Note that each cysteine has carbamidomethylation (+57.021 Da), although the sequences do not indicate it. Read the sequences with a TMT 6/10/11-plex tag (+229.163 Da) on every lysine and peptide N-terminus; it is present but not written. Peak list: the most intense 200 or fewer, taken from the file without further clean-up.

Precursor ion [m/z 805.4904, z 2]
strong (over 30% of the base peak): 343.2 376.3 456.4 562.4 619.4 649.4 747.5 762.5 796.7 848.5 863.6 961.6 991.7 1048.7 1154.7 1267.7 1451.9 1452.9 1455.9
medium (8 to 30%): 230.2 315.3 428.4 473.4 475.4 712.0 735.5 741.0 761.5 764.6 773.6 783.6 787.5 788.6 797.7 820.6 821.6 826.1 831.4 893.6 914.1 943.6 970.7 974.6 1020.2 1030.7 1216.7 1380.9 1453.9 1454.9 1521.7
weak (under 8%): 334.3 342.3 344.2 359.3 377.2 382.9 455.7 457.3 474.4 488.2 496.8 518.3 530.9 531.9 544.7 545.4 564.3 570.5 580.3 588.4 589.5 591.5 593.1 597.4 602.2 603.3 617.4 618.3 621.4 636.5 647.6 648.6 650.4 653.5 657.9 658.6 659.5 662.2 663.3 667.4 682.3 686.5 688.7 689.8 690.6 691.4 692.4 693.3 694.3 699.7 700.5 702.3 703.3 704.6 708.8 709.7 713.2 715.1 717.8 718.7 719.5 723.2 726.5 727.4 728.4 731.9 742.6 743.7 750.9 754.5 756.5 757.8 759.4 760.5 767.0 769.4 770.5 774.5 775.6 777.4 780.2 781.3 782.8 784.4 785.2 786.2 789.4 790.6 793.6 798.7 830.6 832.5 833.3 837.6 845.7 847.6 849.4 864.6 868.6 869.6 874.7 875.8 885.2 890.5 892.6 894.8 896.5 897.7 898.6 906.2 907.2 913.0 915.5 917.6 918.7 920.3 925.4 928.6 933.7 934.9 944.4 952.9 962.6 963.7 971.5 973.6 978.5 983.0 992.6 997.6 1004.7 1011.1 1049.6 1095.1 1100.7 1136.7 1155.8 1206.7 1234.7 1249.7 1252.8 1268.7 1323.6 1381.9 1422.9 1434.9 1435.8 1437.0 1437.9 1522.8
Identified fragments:
376.3 y1
562.4 y2
649.4 y3
762.5 y4
863.6 y5
991.7 y6
1154.7 y7
1267.7 y8
343.2 b1
456.4 b2
619.4 b3
747.5 b4
848.5 b5
961.6 b6
1048.7 b7
1234.7 b8
359.3 y1-NH3
545.4 y2-NH3
973.6 y6-H2O
974.6 y6-NH3
1136.7 y7-H2O
831.4 b5-NH3
943.6 b6-H2O
1030.7 b7-H2O
1216.7 b8-H2O
315.3 a1
428.4 a2
591.5 a3
820.6 a5
796.7 prec-H2O++
377.2 y1 isotope
457.3 b2 isotope
650.4 y3 isotope
832.5 b5-NH3 isotope
849.4 b5 isotope
864.6 y5 isotope
962.6 b6 isotope
992.6 y6 isotope
1049.6 b7 isotope
1155.8 y7 isotope
1268.7 y8 isotope
Possible identities: {"LIYQTLSWK": 0.99}
Mods: only the fixed ones | Formula: C72[13C]8H126N14[15N]2O18 | Theoretical neutral mass: 1608.9645 Da | Error: +1.1 ppm | Intensity explained: 52% | Backbone bonds with an ion: 8 of 8 | From protein: Poly(A)-specific ribonuclease PARN (PARN, O95453) | Observed mass: 1608.966 Da | Order not fixed by the main ion series: none

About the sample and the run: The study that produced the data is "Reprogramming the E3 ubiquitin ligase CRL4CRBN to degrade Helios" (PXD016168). The sample comes from Homo sapiens. Experimental condition: run type: fraction series; strain: Jurkat; material: cells; health: T-cell acute lymphoblastic leukemia cell line; time: 4 hours; tmt channels: vehicle (DMSO) x3, ALV1 1 µM, ALV2 1 µM; fraction: 8. Proteolysis: trypsin. Spectra were acquired by CID fragmentation; the instrument was Orbitrap Fusion Lumos. The fragment scans are low resolution (about ±0.5 m/z).